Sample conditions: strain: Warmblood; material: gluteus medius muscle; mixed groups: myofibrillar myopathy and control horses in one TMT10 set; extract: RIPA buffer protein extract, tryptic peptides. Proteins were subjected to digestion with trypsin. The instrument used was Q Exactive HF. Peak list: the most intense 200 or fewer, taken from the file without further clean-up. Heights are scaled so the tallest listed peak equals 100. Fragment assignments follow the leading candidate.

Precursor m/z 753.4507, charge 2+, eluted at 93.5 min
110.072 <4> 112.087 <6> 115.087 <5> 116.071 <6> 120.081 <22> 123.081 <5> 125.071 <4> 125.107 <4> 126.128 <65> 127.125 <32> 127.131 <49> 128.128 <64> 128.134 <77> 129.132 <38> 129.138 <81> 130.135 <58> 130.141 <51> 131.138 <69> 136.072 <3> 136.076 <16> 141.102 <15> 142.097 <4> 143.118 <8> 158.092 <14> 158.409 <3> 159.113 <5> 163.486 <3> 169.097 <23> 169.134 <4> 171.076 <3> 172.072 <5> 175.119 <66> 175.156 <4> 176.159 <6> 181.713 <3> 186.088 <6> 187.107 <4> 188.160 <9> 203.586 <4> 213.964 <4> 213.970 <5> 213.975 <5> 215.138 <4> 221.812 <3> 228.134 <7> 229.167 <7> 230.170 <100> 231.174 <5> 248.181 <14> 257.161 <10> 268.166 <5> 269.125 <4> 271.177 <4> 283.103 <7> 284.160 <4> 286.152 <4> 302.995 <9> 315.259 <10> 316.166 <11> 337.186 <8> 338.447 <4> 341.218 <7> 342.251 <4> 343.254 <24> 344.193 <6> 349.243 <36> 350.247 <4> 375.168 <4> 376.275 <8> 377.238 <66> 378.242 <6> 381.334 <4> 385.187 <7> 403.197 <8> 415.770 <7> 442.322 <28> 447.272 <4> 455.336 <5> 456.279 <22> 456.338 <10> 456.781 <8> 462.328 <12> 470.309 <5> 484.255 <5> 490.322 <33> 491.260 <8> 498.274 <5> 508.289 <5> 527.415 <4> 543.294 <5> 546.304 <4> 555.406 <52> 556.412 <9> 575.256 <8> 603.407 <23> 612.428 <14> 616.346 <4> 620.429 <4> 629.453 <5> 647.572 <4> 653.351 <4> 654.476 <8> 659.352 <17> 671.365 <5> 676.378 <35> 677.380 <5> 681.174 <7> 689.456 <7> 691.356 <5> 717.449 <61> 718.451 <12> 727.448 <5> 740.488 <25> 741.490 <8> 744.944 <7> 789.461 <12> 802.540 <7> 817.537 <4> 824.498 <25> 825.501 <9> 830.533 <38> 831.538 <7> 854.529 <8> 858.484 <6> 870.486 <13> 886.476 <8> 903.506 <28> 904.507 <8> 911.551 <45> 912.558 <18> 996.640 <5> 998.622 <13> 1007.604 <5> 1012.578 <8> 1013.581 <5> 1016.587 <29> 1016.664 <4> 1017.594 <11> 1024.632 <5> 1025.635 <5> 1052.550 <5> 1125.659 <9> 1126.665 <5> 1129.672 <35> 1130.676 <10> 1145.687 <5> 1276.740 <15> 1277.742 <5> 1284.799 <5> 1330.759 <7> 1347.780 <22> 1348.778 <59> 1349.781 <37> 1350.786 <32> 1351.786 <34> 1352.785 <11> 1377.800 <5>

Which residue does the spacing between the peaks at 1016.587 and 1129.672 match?
The gap amounts to 113.085; the matching residue is leucine or isoleucine (L/I) at residue mass 113.084.

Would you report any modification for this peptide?
Yes: a TMT 6/10/11-plex tag on the N-terminus.

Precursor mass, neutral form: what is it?
1504.887 Da, which is the difference m/z − 1.00728 multiplied by 2.

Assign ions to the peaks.
m/z 230.170: intact tag
m/z 129.138: reporter
m/z 128.134: reporter
m/z 131.138: reporter
m/z 377.238: b1
m/z 175.119: y1
m/z 126.128: reporter
m/z 128.128: reporter
m/z 717.449: b4
m/z 130.135: reporter
m/z 130.141: reporter
m/z 127.131: reporter
m/z 830.533: b5
m/z 129.132: reporter
m/z 349.243: a1
m/z 676.378: y6
m/z 1129.672: y10
m/z 490.322: b2
m/z 127.125: reporter
m/z 1016.587: y9
m/z 903.506: y8
m/z 603.407: b3
m/z 120.081: F immonium
m/z 659.352: y6-NH3
m/z 158.092: y1-NH3
m/z 998.622: b7
m/z 789.461: y7
m/z 462.328: a2
m/z 718.451: b4 isotope
m/z 316.166: internal PAF
m/z 1017.594: y9 isotope
m/z 1130.676: y10 isotope
m/z 257.161: y2-NH3
m/z 904.507: y8 isotope
m/z 886.476: y8-NH3
m/z 403.197: internal PAFS
m/z 491.260: y4-NH3
m/z 831.538: b5 isotope
m/z 341.218: internal ILN
m/z 689.456: a4
m/z 744.944: p-NH3(2+)
m/z 802.540: a5
m/z 112.087: R-NH3 immonium
m/z 378.242: b1 isotope
m/z 344.193: y3-NH3
m/z 677.380: y6 isotope
m/z 231.174: intact tag isotope
m/z 1145.687: b8
m/z 508.289: y4
m/z 350.247: a1 isotope

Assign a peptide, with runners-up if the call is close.
* (+229.16)-FILNLPAFSVR: 99%